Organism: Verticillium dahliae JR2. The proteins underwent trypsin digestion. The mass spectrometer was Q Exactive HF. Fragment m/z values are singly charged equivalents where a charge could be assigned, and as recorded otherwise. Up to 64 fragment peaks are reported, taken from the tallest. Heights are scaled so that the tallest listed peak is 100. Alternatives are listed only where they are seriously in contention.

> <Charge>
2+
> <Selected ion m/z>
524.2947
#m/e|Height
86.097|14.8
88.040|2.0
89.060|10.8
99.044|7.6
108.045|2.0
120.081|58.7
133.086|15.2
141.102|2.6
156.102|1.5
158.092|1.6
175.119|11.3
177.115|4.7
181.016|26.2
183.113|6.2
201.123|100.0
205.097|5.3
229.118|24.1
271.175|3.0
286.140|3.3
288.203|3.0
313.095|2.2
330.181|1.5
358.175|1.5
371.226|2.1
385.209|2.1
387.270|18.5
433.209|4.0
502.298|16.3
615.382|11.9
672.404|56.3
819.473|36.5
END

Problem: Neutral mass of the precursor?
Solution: 1046.575 Da, obtained as 2 × (m/z − 1.00728).

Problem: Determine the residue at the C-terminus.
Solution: Residue: arginine (R).

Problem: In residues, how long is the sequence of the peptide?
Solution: Its length is 9 residues.

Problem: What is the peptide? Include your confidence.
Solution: DLFGLDVLR (99%)

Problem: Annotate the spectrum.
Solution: 175.119: y(1), 288.203: y(2), 387.270: y(3), 502.298: y(4), 615.382: y(5), 672.404: y(6), 819.473: y(7), 229.118: b(2), 433.209: b(4), 158.092: y(1)-NH3, 271.175: y(2)-NH3, 358.175: b(3)-H2O, 88.040: a(1), 201.123: a(2), 205.097: internal FG, 286.140: internal GLD, 385.209: internal GLDV, 86.097: Imm-L/I, 120.081: Imm-F